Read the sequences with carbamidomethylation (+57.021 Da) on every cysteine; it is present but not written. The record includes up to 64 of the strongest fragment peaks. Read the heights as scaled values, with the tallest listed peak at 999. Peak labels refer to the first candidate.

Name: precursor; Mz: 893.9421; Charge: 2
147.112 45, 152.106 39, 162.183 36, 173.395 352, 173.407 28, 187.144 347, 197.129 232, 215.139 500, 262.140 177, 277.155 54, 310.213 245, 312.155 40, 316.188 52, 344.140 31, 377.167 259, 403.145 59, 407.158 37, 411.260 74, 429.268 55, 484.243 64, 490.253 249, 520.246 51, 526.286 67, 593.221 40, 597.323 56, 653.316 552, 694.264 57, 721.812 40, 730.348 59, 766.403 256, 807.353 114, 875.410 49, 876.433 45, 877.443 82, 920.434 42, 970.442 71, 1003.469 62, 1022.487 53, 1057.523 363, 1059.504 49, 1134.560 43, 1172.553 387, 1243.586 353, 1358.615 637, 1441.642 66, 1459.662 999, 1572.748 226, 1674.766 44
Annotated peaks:
147.112: y_1
262.140: y_2
377.167: y_3
490.253: y_4
653.316: y_5
766.403: y_6
1057.523: y_8
1172.553: y_9
1243.586: y_10
1358.615: y_11
1459.662: y_12
1572.748: y_13
215.139: b_2
429.268: b_4
1134.560: b_10
877.443: y_7-NH3
1441.642: y_12-H2O
721.812: y_12-NH3²⁺
197.129: b_2-H2O
310.213: b_3-H2O
411.260: b_4-H2O
526.286: b_5-H2O
597.323: b_6-H2O
875.410: b_8-H2O
1003.469: b_9-H2O
187.144: a_2
277.155: int(IY)
316.188: int(TIT)
403.145: int(TN(deam)AD)
407.158: int(DYQ)
Candidate: LTITN(deam)ADYQIYLN(deam)DK
ID confidence: confident, 99%
Mods: deamidation on N5 and deamidation on N13
Molecular formula: C80H123N17O29
Precursor error: +1.3 ppm
Intensity explained: 84%
Organism: Ferrimicrobium acidiphilum
Measured neutral mass: 1785.870 Da
Order not shown by the fragments: L1-T2, Y8-Q9

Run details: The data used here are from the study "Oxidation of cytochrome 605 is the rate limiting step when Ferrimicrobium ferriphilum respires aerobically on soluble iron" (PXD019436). Taxonomy: Ferrimicrobium acidiphilum DSM 19497. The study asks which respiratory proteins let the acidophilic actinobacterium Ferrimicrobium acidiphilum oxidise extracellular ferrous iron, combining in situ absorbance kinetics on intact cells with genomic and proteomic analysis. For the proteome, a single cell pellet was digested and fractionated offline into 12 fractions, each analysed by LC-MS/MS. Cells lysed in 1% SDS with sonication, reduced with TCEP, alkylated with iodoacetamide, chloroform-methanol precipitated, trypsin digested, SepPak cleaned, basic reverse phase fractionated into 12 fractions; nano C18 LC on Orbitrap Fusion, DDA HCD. Sample conditions: run type: fraction series; strain: DSM 19497; material: cells; fraction: basic reverse phase fraction 08. The proteins were cleaved with trypsin. The instrument was Orbitrap Fusion, and the fragmentation method was HCD.